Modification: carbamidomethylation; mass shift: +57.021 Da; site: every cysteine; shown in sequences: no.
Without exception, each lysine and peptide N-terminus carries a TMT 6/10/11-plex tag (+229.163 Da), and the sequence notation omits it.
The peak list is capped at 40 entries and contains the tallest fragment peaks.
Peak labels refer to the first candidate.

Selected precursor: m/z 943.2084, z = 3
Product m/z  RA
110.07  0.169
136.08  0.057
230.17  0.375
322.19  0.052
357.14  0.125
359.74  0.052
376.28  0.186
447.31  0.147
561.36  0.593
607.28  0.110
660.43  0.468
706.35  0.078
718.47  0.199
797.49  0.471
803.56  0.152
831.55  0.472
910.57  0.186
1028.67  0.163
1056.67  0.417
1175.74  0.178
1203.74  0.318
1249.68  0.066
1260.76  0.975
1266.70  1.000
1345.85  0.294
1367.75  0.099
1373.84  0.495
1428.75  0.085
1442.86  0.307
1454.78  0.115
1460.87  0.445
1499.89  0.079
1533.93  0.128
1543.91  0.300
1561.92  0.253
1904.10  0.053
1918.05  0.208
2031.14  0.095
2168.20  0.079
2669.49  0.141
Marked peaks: y1 +K (376.28) | y2 +A (447.31) | y3 +N (561.36) | y4 +V (660.43) | y5 +H (797.49) | y6 +L (910.57) | y10 (1266.70) | y11 +T (1367.75) | y12 +S (1454.78) | b2 +MK (718.47) | b2^2+ (359.74) | b3 +L (831.55) | b5 +PQ (1056.67) | b6 +F (1203.74) | b7 +G (1260.76) | b8 +I (1373.84) | b9 +S (1460.87) | b10 +T (1561.92) | b14 (1918.05) | b15 +L (2031.14) | b16 +H (2168.20) | y10-NH3 (1249.68) | b9-H2O (1442.86) | b10-H2O (1543.91) | a3 (803.56) | a5 (1028.67) | a6 (1175.74) | a8 (1345.85) | a10 (1533.93) | int(PGSD) (357.14) | int(PGSDLH) (607.28) | Imm-H (110.07) | intact tag (230.17)
Match: MKLPQFGISTPGSDLHVNAK (firm)
Precursor error: -0.0 ppm
Intensity explained: 95%
Bonds covered: 14 of 19
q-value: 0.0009
Source protein: Neuroblast differentiation-associated protein AHNAK (AHNAK, Q09666)
Residues: 5406-5425
Organism: Homo sapiens
Observed mass: 2826.603 Da
Residues whose order the peaks leave open: M1-K2, P4-Q5, P11-D14

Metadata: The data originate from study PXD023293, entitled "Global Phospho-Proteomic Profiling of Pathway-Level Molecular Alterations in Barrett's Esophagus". Sample origin: Homo sapiens. Digestion enzyme: trypsin. Which instrument? Q Exactive HF-X. The software merged each recognised isotope cluster into one peak at charge 1.